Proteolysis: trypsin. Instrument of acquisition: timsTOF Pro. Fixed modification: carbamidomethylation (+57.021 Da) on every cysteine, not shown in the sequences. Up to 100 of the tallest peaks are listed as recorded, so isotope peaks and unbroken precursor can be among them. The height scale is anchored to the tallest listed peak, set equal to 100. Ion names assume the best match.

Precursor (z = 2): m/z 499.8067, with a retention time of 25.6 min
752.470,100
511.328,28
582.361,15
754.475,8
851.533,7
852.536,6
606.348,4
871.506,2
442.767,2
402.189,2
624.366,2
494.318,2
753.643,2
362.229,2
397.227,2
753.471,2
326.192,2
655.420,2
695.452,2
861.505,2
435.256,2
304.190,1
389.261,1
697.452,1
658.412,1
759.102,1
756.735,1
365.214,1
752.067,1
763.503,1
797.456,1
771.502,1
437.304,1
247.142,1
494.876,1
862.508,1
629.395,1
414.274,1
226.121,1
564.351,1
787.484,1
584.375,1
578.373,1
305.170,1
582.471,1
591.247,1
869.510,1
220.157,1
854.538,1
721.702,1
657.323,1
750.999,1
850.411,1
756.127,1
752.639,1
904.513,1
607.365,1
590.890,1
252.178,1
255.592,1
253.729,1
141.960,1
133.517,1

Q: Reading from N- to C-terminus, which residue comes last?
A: K, that is, lysine.

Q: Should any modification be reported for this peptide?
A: No, there is none to report.

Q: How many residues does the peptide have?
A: 10 residues in total.

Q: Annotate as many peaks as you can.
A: 414.274 y4, 511.328 y5 +P, 582.361 y6 +A, 695.452 y7 +I, 752.470 y8 +G, 851.533 y9 +V, 247.142 b2 +FV, 226.121 APG internal, 753.471 y8+i, 852.536 y9+i

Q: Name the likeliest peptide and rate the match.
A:
- FVGIAPGPIK - very strong

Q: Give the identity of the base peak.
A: The ion y8 accounts for m/z 752.470: the last 8 residues (GIAPGPIK), charge 1+.

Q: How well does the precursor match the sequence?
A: Error in ppm: +2.8 (calculated m/z 499.8053).

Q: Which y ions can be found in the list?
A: y4, y5, y6, y7, y8 and y9.